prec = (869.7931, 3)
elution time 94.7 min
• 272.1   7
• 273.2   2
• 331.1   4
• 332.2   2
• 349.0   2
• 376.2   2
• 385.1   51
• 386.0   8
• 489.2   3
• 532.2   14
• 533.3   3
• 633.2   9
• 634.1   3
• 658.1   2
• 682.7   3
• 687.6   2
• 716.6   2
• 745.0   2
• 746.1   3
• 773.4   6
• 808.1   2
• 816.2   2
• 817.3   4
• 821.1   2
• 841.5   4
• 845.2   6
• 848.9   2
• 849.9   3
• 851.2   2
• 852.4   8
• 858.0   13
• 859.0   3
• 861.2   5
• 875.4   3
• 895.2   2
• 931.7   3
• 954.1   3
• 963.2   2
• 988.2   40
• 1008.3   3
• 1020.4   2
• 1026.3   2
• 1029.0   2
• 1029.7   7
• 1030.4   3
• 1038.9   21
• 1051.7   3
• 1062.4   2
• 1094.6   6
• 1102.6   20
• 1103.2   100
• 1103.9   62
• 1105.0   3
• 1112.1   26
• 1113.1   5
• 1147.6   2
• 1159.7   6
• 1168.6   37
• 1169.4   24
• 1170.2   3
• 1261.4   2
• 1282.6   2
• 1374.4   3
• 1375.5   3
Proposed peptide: [+229.1629]-TPGSSSVGMLDLGGGSTQITFLPR
Match confidence: 90%
Chemical formula: C110[13C]4H188N29[15N]O37S
Error: -0.1 ppm
Bond coverage: 6 of 23
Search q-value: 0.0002
Source protein: Ectonucleoside triphosphate diphosphohydrolase 6 (Entpd6, Q3U0P5)
Location: 213-236
Species: Mus musculus
Observed mass: 2606.357 Da
Order taken from the database: P2-G15, S16-I19, P23-R24
Assigned peaks:
• 272.1   7 [y2]
• 273.2   2 [unknown]
• 331.1   4 [b1]
• 332.2   2 [unknown]
• 349.0   2 [unknown]
• 376.2   2 [unknown]
• 385.1   51 [y3]
• 386.0   8 [y3 iso1]
• 489.2   3 [unknown]
• 532.2   14 [y4]
• 533.3   3 [y4 iso1]
• 633.2   9 [y5]
• 634.1   3 [y5 iso1]
• 658.1   2 [unknown]
• 682.7   3 [unknown]
• 687.6   2 [unknown]
• 716.6   2 [unknown]
• 745.0   2 [unknown]
• 746.1   3 [unknown]
• 773.4   6 [b15^2+]
• 808.1   2 [unknown]
• 816.2   2 [unknown]
• 817.3   4 [unknown]
• 821.1   2 [unknown]
• 841.5   4 [unknown]
• 845.2   6 [unknown]
• 848.9   2 [unknown]
• 849.9   3 [unknown]
• 851.2   2 [unknown]
• 852.4   8 [unknown]
• 858.0   13 [unknown]
• 859.0   3 [unknown]
• 861.2   5 [unknown]
• 875.4   3 [unknown]
• 895.2   2 [unknown]
• 931.7   3 [unknown]
• 954.1   3 [unknown]
• 963.2   2 [unknown]
• 988.2   40 [b19^2+]
• 1008.3   3 [unknown]
• 1020.4   2 [unknown]
• 1026.3   2 [unknown]
• 1029.0   2 [unknown]
• 1029.7   7 [unknown]
• 1030.4   3 [unknown]
• 1038.9   21 [b20^2+]
• 1051.7   3 [unknown]
• 1062.4   2 [unknown]
• 1094.6   6 [unknown]
• 1102.6   20 [unknown]
• 1103.2   100 [b21-H2O^2+]
• 1103.9   62 [unknown]
• 1105.0   3 [unknown]
• 1112.1   26 [b21^2+]
• 1113.1   5 [unknown]
• 1147.6   2 [unknown]
• 1159.7   6 [unknown]
• 1168.6   37 [b22^2+]
• 1169.4   24 [unknown]
• 1170.2   3 [unknown]
• 1261.4   2 [unknown]
• 1282.6   2 [unknown]
• 1374.4   3 [unknown]
• 1375.5   3 [unknown]

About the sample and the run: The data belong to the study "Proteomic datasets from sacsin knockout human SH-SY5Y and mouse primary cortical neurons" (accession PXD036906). Taxonomy: Mus musculus. Digestion: trypsin. Note that fragmentation was by CID. The fragment scans are low resolution (about ±0.5 m/z).